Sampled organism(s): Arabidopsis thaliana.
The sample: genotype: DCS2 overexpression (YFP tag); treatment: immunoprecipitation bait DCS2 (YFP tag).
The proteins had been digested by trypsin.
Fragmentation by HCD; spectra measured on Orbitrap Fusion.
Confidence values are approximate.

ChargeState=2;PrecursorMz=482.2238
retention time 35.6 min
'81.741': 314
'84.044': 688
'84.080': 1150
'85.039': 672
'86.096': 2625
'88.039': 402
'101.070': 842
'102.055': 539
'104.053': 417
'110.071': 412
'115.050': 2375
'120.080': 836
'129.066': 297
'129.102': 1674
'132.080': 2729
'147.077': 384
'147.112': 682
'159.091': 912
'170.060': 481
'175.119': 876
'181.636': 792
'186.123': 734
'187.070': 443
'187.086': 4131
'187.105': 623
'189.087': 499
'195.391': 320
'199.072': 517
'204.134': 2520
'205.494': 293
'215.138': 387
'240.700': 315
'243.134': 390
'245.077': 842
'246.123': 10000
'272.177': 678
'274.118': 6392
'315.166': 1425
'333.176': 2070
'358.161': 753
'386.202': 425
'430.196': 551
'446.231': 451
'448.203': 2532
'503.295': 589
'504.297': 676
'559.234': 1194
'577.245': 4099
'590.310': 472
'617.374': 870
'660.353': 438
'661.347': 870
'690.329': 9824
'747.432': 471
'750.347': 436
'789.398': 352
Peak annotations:
| m/z | ion |
|---|---|
| 147.112 | y1 +K |
| 204.134 | y2 +G |
| 333.176 | y3 +E |
| 448.203 | y4 +D |
| 577.245 | y5 +E |
| 690.329 | y6 +I |
| 274.118 | b2 +SW |
| 129.102 | y1-H2O |
| 186.123 | y2-H2O |
| 187.105 | y2-NH3 |
| 315.166 | y3-H2O |
| 430.196 | y4-H2O |
| 559.234 | y5-H2O |
| 246.123 | a2 |
| 187.070 | internal-EG |
| 215.138 | internal-IE-CO |
| 243.134 | internal-IE |
| 245.077 | internal-ED |
| 358.161 | internal-IED |
| 84.044 | E-H2O immonium |
| 84.080 | K-NH3 immonium |
| 86.096 | L/I immonium |
| 88.039 | D immonium |
| 102.055 | E immonium |
| 159.091 | W immonium |
Putative peptide: SWIEDEGK (0.99)
Modified residues: none | Elemental formula: C42H62N10O16 | Precursor error: -1.5 ppm | Intensity explained: 69% | Bonds covered: 6 of 7 | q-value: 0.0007 | Precursor neutral mass: 962.433 Da